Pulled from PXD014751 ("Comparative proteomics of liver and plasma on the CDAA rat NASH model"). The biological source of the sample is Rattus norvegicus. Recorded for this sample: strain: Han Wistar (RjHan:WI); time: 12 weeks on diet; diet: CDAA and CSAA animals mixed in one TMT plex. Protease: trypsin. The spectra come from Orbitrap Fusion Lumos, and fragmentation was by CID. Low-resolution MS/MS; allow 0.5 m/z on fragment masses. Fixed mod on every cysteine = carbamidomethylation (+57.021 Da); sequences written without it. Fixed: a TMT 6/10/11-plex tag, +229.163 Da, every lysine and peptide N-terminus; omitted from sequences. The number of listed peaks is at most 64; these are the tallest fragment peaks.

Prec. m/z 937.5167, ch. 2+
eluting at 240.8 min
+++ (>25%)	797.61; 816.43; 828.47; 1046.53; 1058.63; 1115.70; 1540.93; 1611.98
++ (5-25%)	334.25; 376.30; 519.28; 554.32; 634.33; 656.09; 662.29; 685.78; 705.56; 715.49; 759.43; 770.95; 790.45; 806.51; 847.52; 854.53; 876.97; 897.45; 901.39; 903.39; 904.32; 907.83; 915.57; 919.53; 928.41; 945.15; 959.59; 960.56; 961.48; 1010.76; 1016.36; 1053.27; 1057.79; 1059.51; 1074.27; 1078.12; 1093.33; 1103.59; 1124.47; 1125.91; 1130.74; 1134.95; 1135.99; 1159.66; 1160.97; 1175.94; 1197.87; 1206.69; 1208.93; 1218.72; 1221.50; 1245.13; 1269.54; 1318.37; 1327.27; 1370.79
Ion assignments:
- 334.25: y3
- 519.28: b3
- 662.29: y7
- 715.49: b5
- 759.43: y8
- 816.43: y9
- 828.47: b6
- 897.45: y10-H2O
- 915.57: y10
- 928.41: precursor-H2O(2+)
- 959.59: b7
- 1046.53: y11
- 1058.63: b8
- 1059.51: b8 isotope
- 1115.70: b9
- 1159.66: y12
- 1370.79: b12
- 1540.93: b14
- 1611.98: b15
Candidate: STTPVIMVGPGTGIAPF
Est. probability: 99%
Mods: only the fixed ones | Calculated monoisotopic mass: 1873.0222 Da | Error: -1.8 ppm | Matched intensity: 50% | Taxon: Rattus norvegicus | Residues whose order the peaks leave open: S1-T3, P4-V5, G11-T12, G13-I14, P16-F17